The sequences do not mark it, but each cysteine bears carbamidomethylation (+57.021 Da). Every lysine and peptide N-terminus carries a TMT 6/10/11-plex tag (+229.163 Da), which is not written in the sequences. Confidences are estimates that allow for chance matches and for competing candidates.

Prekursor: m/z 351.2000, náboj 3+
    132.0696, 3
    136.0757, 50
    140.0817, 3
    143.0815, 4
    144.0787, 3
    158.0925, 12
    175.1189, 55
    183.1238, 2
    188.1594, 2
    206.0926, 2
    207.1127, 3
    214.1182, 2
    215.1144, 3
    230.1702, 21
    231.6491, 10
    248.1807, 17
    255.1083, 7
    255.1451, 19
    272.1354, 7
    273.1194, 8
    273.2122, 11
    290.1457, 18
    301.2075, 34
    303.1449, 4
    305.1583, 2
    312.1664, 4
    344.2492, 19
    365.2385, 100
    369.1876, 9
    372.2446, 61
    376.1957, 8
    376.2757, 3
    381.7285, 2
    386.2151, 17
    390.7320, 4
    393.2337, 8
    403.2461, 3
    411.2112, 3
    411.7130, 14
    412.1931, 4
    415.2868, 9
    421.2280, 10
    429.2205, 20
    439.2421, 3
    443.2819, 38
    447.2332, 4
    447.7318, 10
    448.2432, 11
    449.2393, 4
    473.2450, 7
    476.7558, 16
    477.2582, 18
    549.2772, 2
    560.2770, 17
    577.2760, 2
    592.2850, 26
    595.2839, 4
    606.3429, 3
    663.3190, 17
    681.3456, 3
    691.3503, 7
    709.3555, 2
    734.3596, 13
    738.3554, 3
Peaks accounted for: 136.0757 imm(Y), 143.0815 int. AA, 158.0925 y1-NH3+, 175.1189 y1+, 215.1144 y3-NH3++, 230.1702 tag ion, 272.1354 y2-H2O+, 273.1194 y2-NH3+, 273.2122 a1+, 290.1457 y2+, 301.2075 b1+, 305.1583 y4++, 344.2492 a2+, 372.2446 b2+, 376.1957 y6++, 381.7285 b5++, 415.2868 a3+, 429.2205 y3-NH3+, 439.2421 b6++, 443.2819 b3+, 592.2850 y4-NH3+, 606.3429 b4+, 663.3190 y5-NH3+, 734.3596 y6-NH3+
Interpretation: AAAYRDR
Match probability: 99%
Modified residues: only the fixed ones
Calculated monoisotopic mass: 1050.5773 Da
Explained intensity: 55%
Bonds covered: 6 of 6
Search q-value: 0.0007
From protein: Fatty acid synthase (FASN, P49327)
Residues: 2115-2121
Neutral mass: 1050.578 Da

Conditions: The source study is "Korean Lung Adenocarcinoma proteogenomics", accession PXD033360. The material is from Homo sapiens. Conditions of this sample: material: lung tissue; clinical group: never-smoker lung adenocarcinoma without EGFR or ALK alteration; extract: tryptic peptides, high-pH reversed-phase fraction, global proteome; fraction: 4. Proteolytic enzyme: trypsin. The instrument was Q Exactive, and the fragmentation method was HCD.